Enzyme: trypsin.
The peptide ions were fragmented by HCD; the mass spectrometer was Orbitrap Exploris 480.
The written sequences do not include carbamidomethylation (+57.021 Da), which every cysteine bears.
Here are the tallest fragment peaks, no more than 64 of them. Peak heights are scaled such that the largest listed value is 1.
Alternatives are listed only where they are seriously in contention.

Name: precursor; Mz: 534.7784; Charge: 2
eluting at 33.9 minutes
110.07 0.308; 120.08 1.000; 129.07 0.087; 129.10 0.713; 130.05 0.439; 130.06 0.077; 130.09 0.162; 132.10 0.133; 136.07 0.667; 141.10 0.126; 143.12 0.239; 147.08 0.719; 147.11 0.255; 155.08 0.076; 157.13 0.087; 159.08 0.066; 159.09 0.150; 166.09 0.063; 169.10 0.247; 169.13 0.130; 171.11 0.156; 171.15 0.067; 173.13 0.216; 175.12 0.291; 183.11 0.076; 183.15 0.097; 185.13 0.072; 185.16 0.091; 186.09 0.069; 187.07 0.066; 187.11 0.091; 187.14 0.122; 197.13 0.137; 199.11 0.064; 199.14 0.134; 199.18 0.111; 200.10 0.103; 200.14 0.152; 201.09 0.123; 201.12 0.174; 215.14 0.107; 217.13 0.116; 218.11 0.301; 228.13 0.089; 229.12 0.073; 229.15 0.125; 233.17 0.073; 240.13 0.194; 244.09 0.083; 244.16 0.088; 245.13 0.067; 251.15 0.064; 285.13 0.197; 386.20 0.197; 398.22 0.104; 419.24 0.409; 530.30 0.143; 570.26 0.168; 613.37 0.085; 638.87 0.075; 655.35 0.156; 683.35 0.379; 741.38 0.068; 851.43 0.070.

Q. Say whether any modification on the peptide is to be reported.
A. No.

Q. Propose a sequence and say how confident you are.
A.
1) FHLDGIPAAQ | 0.99

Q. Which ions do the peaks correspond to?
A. y1 at 147.08, y2 at 218.11, y4 at 386.20, b2 at 285.13, b3 at 398.22, b5 at 570.26, b6 at 683.35, b8 at 851.43, y1-H2O at 129.07, y1-NH3 at 130.05, y2-H2O at 200.10, y2-NH3 at 201.09, a6 at 655.35, PAA internal at 240.13, Imm-H at 110.07, Imm-F at 120.08

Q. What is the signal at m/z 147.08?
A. The peak at m/z 147.08 is the ion y1, which here means the last residue (Q), charge 1+.

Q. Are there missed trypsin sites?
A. Missed sites: 0.